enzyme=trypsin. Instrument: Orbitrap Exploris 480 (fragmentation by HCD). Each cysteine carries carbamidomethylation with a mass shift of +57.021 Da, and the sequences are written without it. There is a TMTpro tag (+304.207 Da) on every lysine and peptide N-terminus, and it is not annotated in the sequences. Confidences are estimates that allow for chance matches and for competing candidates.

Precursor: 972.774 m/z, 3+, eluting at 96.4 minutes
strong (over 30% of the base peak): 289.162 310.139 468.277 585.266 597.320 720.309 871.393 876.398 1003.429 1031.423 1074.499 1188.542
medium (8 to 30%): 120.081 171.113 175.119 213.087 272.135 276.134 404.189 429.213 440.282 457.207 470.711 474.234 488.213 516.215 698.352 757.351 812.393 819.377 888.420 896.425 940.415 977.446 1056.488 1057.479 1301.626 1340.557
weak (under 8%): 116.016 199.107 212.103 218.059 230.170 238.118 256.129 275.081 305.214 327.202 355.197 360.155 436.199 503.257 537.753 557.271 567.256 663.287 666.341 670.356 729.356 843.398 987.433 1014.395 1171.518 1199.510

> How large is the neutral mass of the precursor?
2915.300 Da, obtained as 3 × (m/z − 1.00728).

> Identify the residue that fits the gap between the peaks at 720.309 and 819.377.
For a gap of 99.068, the match is valine (V), with residue mass 99.068.

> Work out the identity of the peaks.
y1 +R (175.12), y2 +N (289.16), y3 +D (404.19), y4 +V (503.26), y5 +C (663.29), y6 +G (720.31), y7 +V (819.38), y8 +G (876.40), y9 +T (977.45), y10 +P (1074.50), y10++ (537.75), y11 +N (1188.54), y12 +L (1301.63), b1 +Y (468.28), b2 +E (597.32), b3 +C (757.35), b4 +N (871.39), b5 +C (1031.42), b8 +PPD (1340.56), y2-NH3 (272.14), y10-H2O (1056.49), y10-NH3 (1057.48), y11-NH3 (1171.52), b5-NH3 (1014.40), a1 (440.28), a3 (729.36), a4 (843.40), a5 (1003.43), internal-PT-CO (171.11), internal-PT (199.11), internal-NP (212.10), internal-PD (213.09), internal-GC (218.06), internal-PTG-H2O (238.12), internal-PTG (256.13), internal-CN (275.08), internal-FQ (276.13), internal-PPD (310.14), internal-PTGV (355.20), internal-PDF (360.16), internal-PPDF (457.21), internal-PDFQ (488.21), internal-PPDFQ (585.27), internal-PPDFQL (698.35), imm(F) (120.08), intact tag (305.21)

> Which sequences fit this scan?
1) YECNCPPDFQLNPTGVGCVDNR (confident)

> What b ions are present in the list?
b1, b2, b3, b4, b5 and b8.